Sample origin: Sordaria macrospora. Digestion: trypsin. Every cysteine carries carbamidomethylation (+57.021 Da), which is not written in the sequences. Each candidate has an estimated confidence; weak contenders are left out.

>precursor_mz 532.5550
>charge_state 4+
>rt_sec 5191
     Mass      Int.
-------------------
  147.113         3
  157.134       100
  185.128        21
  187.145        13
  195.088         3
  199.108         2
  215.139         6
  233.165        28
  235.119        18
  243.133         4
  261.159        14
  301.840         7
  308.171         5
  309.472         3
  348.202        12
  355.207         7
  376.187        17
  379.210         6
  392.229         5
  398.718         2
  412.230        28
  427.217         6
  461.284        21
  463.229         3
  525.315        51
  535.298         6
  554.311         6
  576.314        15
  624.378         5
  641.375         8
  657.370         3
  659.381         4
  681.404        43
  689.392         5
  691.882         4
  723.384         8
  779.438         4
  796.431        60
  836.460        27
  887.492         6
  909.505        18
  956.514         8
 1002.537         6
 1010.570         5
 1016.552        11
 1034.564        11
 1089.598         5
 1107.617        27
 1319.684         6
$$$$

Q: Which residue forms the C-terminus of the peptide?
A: Residue: lysine (K).

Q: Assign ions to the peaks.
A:
m/z 147.113: y1
m/z 355.207: y3
m/z 412.230: y4
m/z 525.315: y5
m/z 624.378: y6
m/z 681.404: y7
m/z 796.431: y8
m/z 398.718: y8^2
m/z 909.505: y9
m/z 1010.570: y10
m/z 1107.617: y11
m/z 554.311: y11^2
m/z 185.128: b2
m/z 1089.598: y11-18
m/z 157.134: a2
m/z 187.145: int TL-28
m/z 195.088: int GH
m/z 199.108: int PT
m/z 215.139: int TL
m/z 233.165: int IF-28
m/z 235.119: int PH
m/z 261.159: int IF
m/z 308.171: int LGH
m/z 348.202: int PHL
m/z 376.187: int FLD
m/z 379.210: int LGHA
m/z 427.217: int PTLN(+0.98)
m/z 461.284: int PHLL
m/z 463.229: int LDPH

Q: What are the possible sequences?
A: AIFLDPHLLPTLN(+0.98)GVLGHAK 99%

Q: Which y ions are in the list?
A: y1, y3, y4, y5, y6, y7, y8, y9, y10 and y11.

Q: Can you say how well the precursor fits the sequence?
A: Compared with the calculated m/z (532.5545), the error amounts to +1.0 ppm.